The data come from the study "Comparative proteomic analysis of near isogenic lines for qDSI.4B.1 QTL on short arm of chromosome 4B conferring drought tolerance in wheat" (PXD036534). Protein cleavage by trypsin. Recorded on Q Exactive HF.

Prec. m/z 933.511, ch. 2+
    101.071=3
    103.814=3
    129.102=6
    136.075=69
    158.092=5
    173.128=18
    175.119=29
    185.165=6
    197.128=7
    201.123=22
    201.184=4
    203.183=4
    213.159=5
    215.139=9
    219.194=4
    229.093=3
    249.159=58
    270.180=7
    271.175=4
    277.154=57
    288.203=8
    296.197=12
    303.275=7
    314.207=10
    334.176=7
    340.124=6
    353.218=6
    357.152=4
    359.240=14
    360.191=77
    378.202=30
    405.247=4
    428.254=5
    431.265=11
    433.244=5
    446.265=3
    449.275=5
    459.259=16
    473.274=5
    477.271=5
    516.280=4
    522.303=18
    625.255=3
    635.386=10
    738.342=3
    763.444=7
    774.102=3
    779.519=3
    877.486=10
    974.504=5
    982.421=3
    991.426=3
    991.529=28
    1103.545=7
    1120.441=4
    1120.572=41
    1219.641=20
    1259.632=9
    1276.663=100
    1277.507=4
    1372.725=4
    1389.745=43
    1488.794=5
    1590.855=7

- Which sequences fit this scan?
  YLTVLGVENNQLYALR, probability 99%

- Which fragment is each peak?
  immonium Q (101.07); immonium Y (136.08); y1-NH3 (158.09); internal TV-CO (173.13); y1 (175.12); internal VL-CO (185.17); internal LT-H2O (197.13); internal TV (201.12); internal VL (213.16); internal LT (215.14); internal NN (229.09); a2 (249.16); internal VLG (270.18); y2-NH3 (271.18); b2 (277.15); y2 (288.20); internal LTV-H2O (296.20); internal LTV (314.21); internal NNQ (357.15); y3 (359.24); b3-H2O (360.19); b3 (378.20); a4 (449.28); b4-H2O (459.26); b4 (477.27); y4 (522.30); y5 (635.39); y6 (763.44); y7 (877.49); y8-NH3 (974.50); y8 (991.53); y9-NH3 (1103.55); y9 (1120.57); y10 (1219.64); y11-NH3 (1259.63); y11 (1276.66); y12-NH3 (1372.73); y12 (1389.75)

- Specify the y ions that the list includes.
  y1, y2, y3, y4, y5, y6, y7, y8, y9, y10, y11 and y12.